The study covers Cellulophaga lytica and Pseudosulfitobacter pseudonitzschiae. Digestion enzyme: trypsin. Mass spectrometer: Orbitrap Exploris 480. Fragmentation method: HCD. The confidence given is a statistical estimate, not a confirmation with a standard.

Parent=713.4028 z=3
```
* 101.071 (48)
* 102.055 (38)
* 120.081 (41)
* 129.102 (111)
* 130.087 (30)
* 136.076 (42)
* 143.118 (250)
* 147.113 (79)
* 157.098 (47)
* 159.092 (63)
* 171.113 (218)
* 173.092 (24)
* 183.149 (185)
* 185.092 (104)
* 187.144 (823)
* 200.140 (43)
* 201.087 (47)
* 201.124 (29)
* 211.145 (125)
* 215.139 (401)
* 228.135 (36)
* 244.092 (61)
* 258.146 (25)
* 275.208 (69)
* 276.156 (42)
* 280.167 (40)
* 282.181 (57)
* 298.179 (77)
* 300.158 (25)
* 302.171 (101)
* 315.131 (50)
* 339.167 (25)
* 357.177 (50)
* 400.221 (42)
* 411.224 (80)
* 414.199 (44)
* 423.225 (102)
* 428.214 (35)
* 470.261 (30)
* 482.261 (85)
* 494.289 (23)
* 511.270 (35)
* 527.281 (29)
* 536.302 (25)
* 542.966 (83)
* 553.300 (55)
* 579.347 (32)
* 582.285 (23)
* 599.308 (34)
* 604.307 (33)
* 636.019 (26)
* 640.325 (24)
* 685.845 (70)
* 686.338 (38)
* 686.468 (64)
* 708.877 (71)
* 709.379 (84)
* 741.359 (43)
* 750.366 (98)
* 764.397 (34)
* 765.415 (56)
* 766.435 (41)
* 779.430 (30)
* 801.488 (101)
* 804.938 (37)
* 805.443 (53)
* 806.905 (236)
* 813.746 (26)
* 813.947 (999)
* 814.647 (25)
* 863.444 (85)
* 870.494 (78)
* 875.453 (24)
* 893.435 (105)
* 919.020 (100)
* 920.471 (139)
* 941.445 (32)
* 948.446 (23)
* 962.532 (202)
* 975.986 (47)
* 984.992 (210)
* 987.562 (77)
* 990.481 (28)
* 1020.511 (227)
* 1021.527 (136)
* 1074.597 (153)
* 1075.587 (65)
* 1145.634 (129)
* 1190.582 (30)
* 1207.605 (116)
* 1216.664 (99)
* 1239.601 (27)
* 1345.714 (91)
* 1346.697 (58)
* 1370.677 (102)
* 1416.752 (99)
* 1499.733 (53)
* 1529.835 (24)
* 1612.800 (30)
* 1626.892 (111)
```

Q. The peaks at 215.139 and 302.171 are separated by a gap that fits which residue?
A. The distance between the peaks is 87.032, which fits the residue mass of serine (S), 87.032.

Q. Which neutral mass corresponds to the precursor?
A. 2137.187 Da, where the mass equals 3 times (m/z − 1.00728).

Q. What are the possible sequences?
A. TLSPIPLAEAASWDLNAIKK
Match probability: 0.99
Also possible: -

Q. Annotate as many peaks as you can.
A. 102.06 -> immonium E; 129.10 -> y_1-H2O; 130.09 -> y_1-NH3; 147.11 -> y_1; 157.10 -> int(SP-CO); 159.09 -> immonium W; 173.09 -> int(AE-CO); 183.15 -> int(PI-CO); 185.09 -> int(SP); 187.14 -> a_2; 200.14 -> int(LN-CO); 201.09 -> int(AE); 201.12 -> int(LS); 211.15 -> int(PI); 215.14 -> b_2; 228.14 -> int(LN); 275.21 -> y_2; 280.17 -> int(LSP-H2O); 282.18 -> int(PLA); 298.18 -> int(LSP); 302.17 -> b_3; 411.22 -> int(PLAE); 482.26 -> int(PLAEA); 494.29 -> y_8++; 553.30 -> int(PLAEAA); 708.88 -> y_13++; 709.38 -> y_13++ 13C; 765.42 -> y_14++; 801.49 -> y_7; 804.94 -> y_15-H2O++; 805.44 -> y_15-NH3++; 813.95 -> y_15++; 870.49 -> y_16++; 919.02 -> y_17++; 962.53 -> y_18++; 987.56 -> y_8; 1074.60 -> y_9; 1145.63 -> y_10; 1216.66 -> y_11; 1345.71 -> y_12; 1416.75 -> y_13; 1529.84 -> y_14; 1626.89 -> y_15
Another precursor seems to contribute: VAENILEYWKENNIFEK, charge 3, m/z 713.70; its peaks: 171.11 -> b_2; 276.16 -> y_2; 300.16 -> b_3; 414.20 -> b_4; 423.23 -> y_3; 527.28 -> b_5; 764.40 -> y_6; 893.44 -> y_7; 1021.53 -> y_8; 1207.61 -> y_9; 1370.68 -> y_10; 1612.80 -> y_12